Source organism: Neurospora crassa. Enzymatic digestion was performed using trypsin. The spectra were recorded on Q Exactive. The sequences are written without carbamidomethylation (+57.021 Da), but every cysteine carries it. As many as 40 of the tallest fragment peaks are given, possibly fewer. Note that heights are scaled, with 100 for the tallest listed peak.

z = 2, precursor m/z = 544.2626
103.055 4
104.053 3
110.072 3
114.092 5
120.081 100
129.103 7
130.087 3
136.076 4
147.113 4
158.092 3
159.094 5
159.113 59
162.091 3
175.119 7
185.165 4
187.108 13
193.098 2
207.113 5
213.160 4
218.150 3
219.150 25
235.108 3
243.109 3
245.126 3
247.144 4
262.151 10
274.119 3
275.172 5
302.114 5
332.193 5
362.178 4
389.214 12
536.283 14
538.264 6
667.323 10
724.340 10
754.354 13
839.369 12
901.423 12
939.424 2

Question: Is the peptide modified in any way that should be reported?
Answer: No, there is none to report.

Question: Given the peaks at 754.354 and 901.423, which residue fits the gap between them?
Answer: Difference 147.069, in line with phenylalanine (F) (residue mass 147.068).

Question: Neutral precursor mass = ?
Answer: 1086.511 Da [(m/z − 1.00728) × 2].

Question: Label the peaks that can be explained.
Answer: 147.113 is y1 +K | 218.150 is y2 +A | 275.172 is y3 +G | 332.193 is y4 +G | 389.214 is y5 +G | 536.283 is y6 +F | 667.323 is y7 +M | 754.354 is y8 +S | 901.423 is y9 +F | 187.108 is b2 +SV | 129.103 is y1-H2O | 130.087 is y1-NH3 | 159.113 is a2 | 207.113 is int(FS-CO) | 219.150 is int(VF-CO) | 235.108 is int(FS) | 243.109 is int(GGGA) | 247.144 is int(VF) | 104.053 is imm(M) | 120.081 is imm(F)

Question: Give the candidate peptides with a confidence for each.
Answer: SVFSMFGGGAK
Conf.: almost certain

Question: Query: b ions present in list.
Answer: b2.

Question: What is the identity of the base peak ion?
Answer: m/z 120.081 represents imm(F), namely the immonium ion of phenylalanine.

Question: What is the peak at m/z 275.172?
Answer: m/z 275.172 is identified as y3, representing the last 3 residues (GAK), charge 1+.